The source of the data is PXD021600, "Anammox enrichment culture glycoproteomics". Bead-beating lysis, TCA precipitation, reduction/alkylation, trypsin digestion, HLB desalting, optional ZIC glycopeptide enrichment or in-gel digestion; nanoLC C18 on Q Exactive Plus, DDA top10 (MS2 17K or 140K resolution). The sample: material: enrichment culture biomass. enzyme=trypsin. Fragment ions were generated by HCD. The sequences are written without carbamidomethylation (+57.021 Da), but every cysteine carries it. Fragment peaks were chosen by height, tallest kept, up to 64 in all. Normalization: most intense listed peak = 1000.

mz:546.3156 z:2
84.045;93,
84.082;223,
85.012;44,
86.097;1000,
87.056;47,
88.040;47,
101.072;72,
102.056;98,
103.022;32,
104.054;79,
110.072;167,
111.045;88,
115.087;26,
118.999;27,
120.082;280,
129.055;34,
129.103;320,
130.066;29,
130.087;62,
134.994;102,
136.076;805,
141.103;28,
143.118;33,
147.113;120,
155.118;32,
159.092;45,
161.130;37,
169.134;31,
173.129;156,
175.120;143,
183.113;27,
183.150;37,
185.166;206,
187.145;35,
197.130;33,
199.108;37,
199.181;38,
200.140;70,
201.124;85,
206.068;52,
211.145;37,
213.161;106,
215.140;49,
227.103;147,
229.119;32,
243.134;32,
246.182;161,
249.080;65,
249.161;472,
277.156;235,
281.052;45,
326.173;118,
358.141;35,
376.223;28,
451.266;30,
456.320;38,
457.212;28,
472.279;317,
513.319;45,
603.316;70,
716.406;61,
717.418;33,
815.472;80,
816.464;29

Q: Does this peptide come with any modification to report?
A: No reportable modification.

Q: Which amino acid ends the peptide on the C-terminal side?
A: It is lysine (K).

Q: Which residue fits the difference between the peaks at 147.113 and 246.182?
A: The step is 99.069; valine (V) has residue mass 99.068 and matches it.

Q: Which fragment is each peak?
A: y1 +K at 147.113, y2 +V at 246.182, y4 +PE at 472.279, y5 +M at 603.316, y6 +L at 716.406, y7 +V at 815.472, b2 +YL at 277.156, b3 +V at 376.223, y1-18 at 129.103, y1-17 at 130.087, a2 at 249.161, int LV-28 at 185.166, int PE-28 at 199.108, int EV-28 at 201.124, int LV at 213.161, int PE at 227.103, int EV at 229.119, int PEV at 326.173, int MPEV at 457.212, imm. E-18 at 84.045, imm. K-17 at 84.082, imm. L/I at 86.097, imm. E at 102.056, imm. M at 104.054, imm. Y at 136.076

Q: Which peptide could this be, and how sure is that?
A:
1. YLVLMPEVK: 0.99